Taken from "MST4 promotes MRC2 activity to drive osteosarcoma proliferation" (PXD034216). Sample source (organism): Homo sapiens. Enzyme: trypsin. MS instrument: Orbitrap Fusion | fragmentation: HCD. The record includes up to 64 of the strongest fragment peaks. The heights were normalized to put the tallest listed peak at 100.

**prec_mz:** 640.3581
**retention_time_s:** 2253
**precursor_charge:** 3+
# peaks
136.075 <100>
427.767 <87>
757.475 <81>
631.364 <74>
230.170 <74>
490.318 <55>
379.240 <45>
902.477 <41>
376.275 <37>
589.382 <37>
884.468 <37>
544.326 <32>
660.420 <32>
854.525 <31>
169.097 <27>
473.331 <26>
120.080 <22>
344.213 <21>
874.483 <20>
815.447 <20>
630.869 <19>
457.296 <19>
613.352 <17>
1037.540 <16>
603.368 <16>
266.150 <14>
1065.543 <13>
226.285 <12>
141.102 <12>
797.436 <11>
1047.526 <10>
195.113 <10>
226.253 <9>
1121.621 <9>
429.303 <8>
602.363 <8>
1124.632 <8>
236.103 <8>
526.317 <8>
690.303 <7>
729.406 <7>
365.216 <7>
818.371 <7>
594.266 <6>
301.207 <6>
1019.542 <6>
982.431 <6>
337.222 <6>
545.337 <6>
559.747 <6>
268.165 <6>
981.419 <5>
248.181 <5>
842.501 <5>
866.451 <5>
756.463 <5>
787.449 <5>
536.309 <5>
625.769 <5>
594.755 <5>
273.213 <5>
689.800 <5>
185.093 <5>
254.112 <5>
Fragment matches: Imm-Y = 136.075; int. PA-CO = 141.102; int. PA = 169.097; int. SP = 185.093; int. PP = 195.113; tag ion = 230.170; int. PPA = 266.150; int. PAV = 268.165; b1 = 344.213; int. PPAV = 365.216; y1 = 376.275; y5++ = 379.240; y6++ = 427.767; a2 = 429.303; b2 = 457.296; y2 = 490.318; b3-H2O = 526.317; b3 = 544.326; y3 = 589.382; a4 = 603.368; b4-H2O = 613.352; b4 = 631.364; y4 = 660.420; y5 = 757.475; a6 = 787.449; b6-H2O = 797.436; b6 = 815.447; y6 = 854.525; a7 = 874.483; b7-H2O = 884.468; b7 = 902.477; a8 = 1037.540; b8-H2O = 1047.526; b8 = 1065.543
Best candidate: (tmt)-NLSSPSSYPPAVNK(tmt)
Confidence: very strong
Next best: none
Bonds covered: 12 of 13; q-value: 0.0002; Protein: Isoform 2 of NADH dehydrogenase [ubiquinone] flavoprotein 3, mitochondrial (NDUFV3, P56181-2); Taxon: Homo sapiens; Neutral mass: 1918.052 Da; Residues the ladder does not order: P5-S6